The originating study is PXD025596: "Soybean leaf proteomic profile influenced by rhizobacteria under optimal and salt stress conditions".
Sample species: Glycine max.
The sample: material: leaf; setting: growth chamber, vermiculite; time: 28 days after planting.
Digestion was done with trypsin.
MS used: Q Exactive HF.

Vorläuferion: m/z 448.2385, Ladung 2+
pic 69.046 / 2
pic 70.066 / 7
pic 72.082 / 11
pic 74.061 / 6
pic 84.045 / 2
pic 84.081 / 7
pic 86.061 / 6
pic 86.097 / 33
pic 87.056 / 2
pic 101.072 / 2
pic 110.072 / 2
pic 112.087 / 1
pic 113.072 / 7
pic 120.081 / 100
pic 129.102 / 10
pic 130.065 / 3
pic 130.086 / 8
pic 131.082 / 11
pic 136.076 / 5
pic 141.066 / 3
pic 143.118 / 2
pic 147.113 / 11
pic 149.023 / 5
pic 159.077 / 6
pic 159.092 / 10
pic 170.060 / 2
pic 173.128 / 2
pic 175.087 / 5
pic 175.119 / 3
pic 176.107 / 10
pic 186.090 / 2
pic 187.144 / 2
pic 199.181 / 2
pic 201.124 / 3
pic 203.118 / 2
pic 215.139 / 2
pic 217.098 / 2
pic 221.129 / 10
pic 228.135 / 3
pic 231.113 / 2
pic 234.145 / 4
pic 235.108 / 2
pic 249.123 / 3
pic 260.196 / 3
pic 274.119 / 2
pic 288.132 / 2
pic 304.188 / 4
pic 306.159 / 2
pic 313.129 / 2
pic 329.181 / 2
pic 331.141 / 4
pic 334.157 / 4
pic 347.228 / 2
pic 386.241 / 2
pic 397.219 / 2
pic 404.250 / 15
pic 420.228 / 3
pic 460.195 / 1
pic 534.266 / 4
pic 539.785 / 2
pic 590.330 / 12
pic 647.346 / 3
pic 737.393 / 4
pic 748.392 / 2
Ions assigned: y1+ +K 147.113; y2+ +I 260.196; y3+ +S 347.228; y4+ +G 404.250; y5+ +W 590.330; y6+ +F 737.393; b2+ +GT 159.077; y1-H2O+ 129.102; y1-NH3+ 130.086; y4-H2O+ 386.241; b2-H2O+ 141.066; b3-H2O+ 288.132; a2+ 131.082; int(SI-CO) 173.128; int(SI) 201.124; int(TF-CO) 221.129; int(TF-H2O) 231.113; int(TF) 249.123; int(FW-CO) 306.159; int(WGS-H2O) 313.129; int(WGS) 331.141; int(FW) 334.157; imm(T) 74.061; imm(K-NH3) 84.081; imm(L/I) 86.097; imm(F) 120.081; imm(W) 159.092
Best hit: GTFWGSIK, 0.99
Chemical formula: C43H62N10O11 | Precursor neutral mass: 894.462 Da | Residues the ladder does not order: G1-T2